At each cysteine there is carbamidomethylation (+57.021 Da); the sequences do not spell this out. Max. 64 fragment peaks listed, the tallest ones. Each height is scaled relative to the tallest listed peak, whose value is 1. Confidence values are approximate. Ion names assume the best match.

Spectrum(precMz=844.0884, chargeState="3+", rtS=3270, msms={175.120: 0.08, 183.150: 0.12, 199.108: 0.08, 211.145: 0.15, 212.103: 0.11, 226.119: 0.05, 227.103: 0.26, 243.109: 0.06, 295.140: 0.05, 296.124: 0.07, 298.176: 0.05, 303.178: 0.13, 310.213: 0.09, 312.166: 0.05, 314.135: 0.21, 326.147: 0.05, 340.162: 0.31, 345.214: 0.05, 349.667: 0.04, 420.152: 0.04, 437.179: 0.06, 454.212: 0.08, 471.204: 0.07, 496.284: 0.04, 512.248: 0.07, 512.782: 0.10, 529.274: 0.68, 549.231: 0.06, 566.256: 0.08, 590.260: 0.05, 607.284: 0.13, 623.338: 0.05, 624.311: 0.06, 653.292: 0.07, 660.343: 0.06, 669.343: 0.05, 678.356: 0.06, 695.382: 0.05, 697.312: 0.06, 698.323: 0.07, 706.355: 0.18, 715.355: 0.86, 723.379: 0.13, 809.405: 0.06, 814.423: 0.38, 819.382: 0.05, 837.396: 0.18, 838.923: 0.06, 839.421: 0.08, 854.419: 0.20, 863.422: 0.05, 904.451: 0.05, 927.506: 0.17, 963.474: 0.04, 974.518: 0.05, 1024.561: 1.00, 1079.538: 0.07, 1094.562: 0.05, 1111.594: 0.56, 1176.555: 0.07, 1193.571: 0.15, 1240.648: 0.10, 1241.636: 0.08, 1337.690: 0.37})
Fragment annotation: 175.120 y1 +R, 303.178 y3 +GA, 529.274 y5 +PE, 715.355 y6 +W, 814.423 y7 +V, 927.506 y8 +L, 1024.561 y9 +P, 512.782 y9 2+, 1111.594 y10 +S, 1240.648 y11 +E, 1337.690 y12 +P, 669.343 y12 2+, 838.923 y16 2+, 904.451 y17 2+ +M, 212.103 b3 +GGP, 326.147 b4 +N, 454.212 b5 +Q, 624.311 b7 +GL, 723.379 b8 +V, 854.419 b9 +M, 1079.538 b12 +PAG, 1193.571 b13 +N, 512.248 y5-NH3, 698.323 y6-NH3, 349.667 y6-NH3 2+, 1094.562 y10-NH3, 660.343 y12-H2O 2+, 437.179 b5-NH3, 607.284 b7-NH3, 706.355 b8-NH3, 837.396 b9-NH3, 1176.555 b13-NH3, 695.382 a8, 183.150 int. PL-CO, 199.108 int. PE-CO, 211.145 int. PL, 226.119 int. PAG, 227.103 int. PE, 243.109 int. NQ, 296.124 int. PES-H2O, 298.176 int. SPL, 310.213 int. PLV, 314.135 int. PES, 340.162 int. PNQ, 566.256 int. PAGNPE, 623.338 int. PESPLV, 839.421 y16 2+ 13C
Best match: GGPNQGLVMPAGNPESPLVWPEGAR
How sure: 99%
Monoisotopic mass: 2529.2434 Da
Precursor error: -0.0 ppm
Explained intensity: 90%
Cleavages seen: 17 of 24
Order taken from the database: G1-P3, G6-L7, P10-G12, P21-E22, G23-A24

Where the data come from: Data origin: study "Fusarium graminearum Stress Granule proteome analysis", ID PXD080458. Species: Fusarium graminearum. Experimental condition: extract: stress granule-enriched fraction. Digestion: trypsin. Mass spectrometer used: Q Exactive.